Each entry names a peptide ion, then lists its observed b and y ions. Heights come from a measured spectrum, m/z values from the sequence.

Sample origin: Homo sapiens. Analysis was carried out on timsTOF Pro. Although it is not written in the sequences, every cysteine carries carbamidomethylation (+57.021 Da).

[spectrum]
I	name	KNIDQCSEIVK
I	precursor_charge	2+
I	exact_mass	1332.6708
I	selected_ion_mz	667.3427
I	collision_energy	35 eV
(246.181 100) y2
(356.229 44) b3
(471.256 75) b4
(735.371 30) y6
(759.345 57) b6
(846.377 26) b7
(863.429 89) y7
(975.420 70) b8
(978.456 38) y8
(1088.504 61) b9
(1091.540 43) y9
(1205.583 45) y10

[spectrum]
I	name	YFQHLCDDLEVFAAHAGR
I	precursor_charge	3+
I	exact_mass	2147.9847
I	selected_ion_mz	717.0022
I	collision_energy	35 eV
(232.140 17) y2
(256.140 36) y5^2
(291.659 27) y6^2
(303.178 23) y3
(311.139 10) b2
(365.193 44) y7^2
(414.727 23) y8^2
(439.198 23) b3
(440.236 50) y4
(479.249 22) y9^2
(482.703 11) b7^2
(511.274 32) y5
(535.791 20) y10^2
(540.216 100) b8^2
(576.257 13) b4
(582.311 53) y6
(593.304 7) y11^2
(596.758 28) b9^2
(661.280 28) b10^2
(689.341 22) b5
(710.814 13) b11^2
(729.379 89) y7
(730.833 20) y13^2
(784.348 31) b12^2
(787.375 21) y14^2
(819.867 18) b13^2
(828.448 57) y8
(849.371 17) b6
(855.904 13) y15^2
(919.934 12) y16^2
(957.490 11) y9
(959.433 19) b16^2
(964.398 13) b7
(1070.574 19) y10
(1079.425 12) b8
(1192.509 18) b9
(1300.628 9) y12
(1321.552 21) b10
(1420.620 20) b11
(1460.659 3) y13
(1573.743 5) y14

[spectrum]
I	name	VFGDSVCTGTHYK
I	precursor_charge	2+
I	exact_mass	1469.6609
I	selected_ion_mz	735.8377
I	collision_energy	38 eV
(247.144 79) b2
(310.176 83) y2
(419.193 43) b4
(447.235 57) y3
(506.225 72) b5
(548.283 100) y4
(605.293 77) b6
(605.304 33) y5
(706.352 55) y6
(866.371 43) b8
(866.383 57) y7
(965.451 29) y8
(1024.440 54) b10
(1052.483 57) y9
(1167.510 52) y10
(1224.531 33) y11

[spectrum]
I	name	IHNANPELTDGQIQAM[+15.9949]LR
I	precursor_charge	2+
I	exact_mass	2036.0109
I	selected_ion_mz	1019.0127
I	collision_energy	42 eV
(251.150 59) b2
(288.203 57) y2
(365.193 21) b3
(435.238 28) y3
(436.230 49) b4
(506.276 53) y4
(550.273 100) b5
(634.334 80) y5
(647.326 51) b6
(747.418 9) y6
(776.369 54) b7
(875.477 34) y7
(889.453 34) b8
(932.498 24) y8
(1047.525 38) y9
(1105.527 8) b10
(1261.657 48) y11
(1487.752 19) y13

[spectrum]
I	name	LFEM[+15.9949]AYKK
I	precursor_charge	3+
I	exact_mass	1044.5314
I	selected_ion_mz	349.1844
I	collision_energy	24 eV
(275.208 100) y2
(438.271 100) y3
(509.308 76) y4
(656.344 41) y5
(785.386 49) y6

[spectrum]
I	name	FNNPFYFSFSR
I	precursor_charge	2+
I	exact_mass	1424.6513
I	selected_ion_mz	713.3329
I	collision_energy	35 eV
(262.119 52) b2
(376.162 34) b3
(409.219 20) y3
(496.251 100) y4
(620.283 8) b5
(643.320 58) y5
(783.346 18) b6
(806.383 50) y6
(953.452 18) y7
(1050.504 58) y8
(1164.515 12) b9
(1164.547 15) y9
(1278.590 25) y10

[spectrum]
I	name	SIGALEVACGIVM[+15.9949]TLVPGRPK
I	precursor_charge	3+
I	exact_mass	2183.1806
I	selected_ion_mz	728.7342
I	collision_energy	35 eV
(258.145 40) b3
(327.208 35) y6^2
(329.182 24) b4
(457.288 36) y4
(554.341 100) y5
(557.326 37) y10^2
(571.309 42) b6
(613.868 19) y11^2
(642.379 15) y12^2
(653.409 48) y6
(670.377 10) b7
(722.394 31) y13^2
(757.913 20) y14^2
(766.493 23) y7
(807.447 23) y15^2
(867.541 34) y8
(871.968 19) y16^2
(928.510 26) y17^2
(964.029 28) y18^2
(992.540 25) y19^2
(1014.576 25) y9
(1113.645 35) y10
(1283.750 5) y12
(1443.781 5) y13
(1514.818 14) y14

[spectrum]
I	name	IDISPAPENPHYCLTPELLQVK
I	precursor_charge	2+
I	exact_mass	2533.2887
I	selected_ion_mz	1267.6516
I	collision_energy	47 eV
(374.240 58) y3
(597.324 47) b6
(600.408 100) y5
(823.420 74) b8
(826.503 34) y7
(937.463 77) b9
(1171.574 66) b11
(1334.638 34) b12
(1500.788 30) y12

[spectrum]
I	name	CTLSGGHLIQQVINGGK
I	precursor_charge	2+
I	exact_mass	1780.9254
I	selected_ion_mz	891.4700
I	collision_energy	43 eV
(261.156 78) y3
(375.170 46) b3
(375.199 98) y4
(488.283 34) y5
(587.351 35) y6
(713.304 34) b7
(715.410 80) y7
(826.388 68) b8
(843.468 85) y8
(939.472 48) b9
(956.552 34) y9
(1067.530 27) b10
(1069.636 67) y10
(1195.589 33) b11
(1263.717 50) y12
(1320.738 100) y13
(1407.741 60) b13
(1407.770 52) y14
(1521.784 13) b14

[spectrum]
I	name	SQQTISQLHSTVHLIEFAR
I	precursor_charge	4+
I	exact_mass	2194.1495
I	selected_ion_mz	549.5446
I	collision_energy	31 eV
(216.098 40) b2
(261.637 34) y4^2
(344.156 42) b3
(393.224 60) y3
(443.251 38) y7^2
(445.204 7) b4
(492.785 45) y8^2
(522.267 100) y4
(586.825 37) y10^2
(635.351 83) y5
(645.320 39) b6
(655.354 48) y11^2
(655.839 36) b12^2
(711.896 27) y12^2
(748.435 25) y6
(775.926 30) y13^2
(819.442 31) y14^2
(837.452 39) b15^2
(875.984 30) y15^2
(885.494 25) y7
(984.562 23) y8
(1085.610 23) y9
(1172.642 21) y10

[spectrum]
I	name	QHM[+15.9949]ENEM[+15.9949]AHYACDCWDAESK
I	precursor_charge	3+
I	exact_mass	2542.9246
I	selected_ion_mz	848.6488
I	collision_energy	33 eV
(234.145 82) y2
(266.125 83) b2
(434.225 58) y4
(570.714 28) b9^2
(585.713 50) y9^2
(621.232 88) y10^2
(687.764 61) b11^2
(771.293 55) y12^2
(785.288 94) b6
(895.361 64) y7
(1001.872 100) y16^2
(1003.361 54) b8
(1066.393 73) y17^2
(1139.911 64) y18^2
(1140.420 55) b9
(1404.520 11) y11

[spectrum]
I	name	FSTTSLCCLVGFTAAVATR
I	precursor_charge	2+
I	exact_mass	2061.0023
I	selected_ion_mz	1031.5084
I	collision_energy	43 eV
(276.167 24) y2
(336.155 18) b3
(347.204 51) y3
(437.203 17) b4
(446.272 24) y4
(517.309 21) y5
(524.235 19) b5
(588.346 31) y6
(637.319 27) b6
(689.394 36) y7
(797.350 15) b7
(836.462 10) y8
(893.484 100) y9
(957.380 12) b8
(992.552 22) y10
(1070.464 12) b9
(1105.636 19) y11
(1169.533 15) b10
(1265.667 18) y12
(1373.623 12) b12
(1425.698 15) y13
(1616.745 16) b15

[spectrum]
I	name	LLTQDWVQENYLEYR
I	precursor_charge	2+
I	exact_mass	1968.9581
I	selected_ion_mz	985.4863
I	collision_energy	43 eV
(227.175 33) b2
(328.223 26) b3
(338.182 76) y2
(456.282 33) b4
(467.225 88) y3
(571.309 80) b5
(580.309 46) y4
(743.372 31) y5
(757.388 50) b6
(856.456 25) b7
(857.415 47) y6
(984.515 53) b8
(986.458 100) y7
(1114.516 63) y8
(1213.585 28) y9
(1399.664 44) y10
(1514.691 22) y11

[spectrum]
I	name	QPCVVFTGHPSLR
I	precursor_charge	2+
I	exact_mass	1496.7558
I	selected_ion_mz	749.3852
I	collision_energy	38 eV
(226.119 100) b2
(375.235 48) y3
(386.149 57) b3
(472.288 46) y4
(584.286 41) b5
(609.347 77) y5
(666.368 67) y6
(767.416 34) y7
(889.424 31) b8
(914.484 87) y8
(1013.553 11) y9
(1026.483 56) b9
(1272.652 58) y11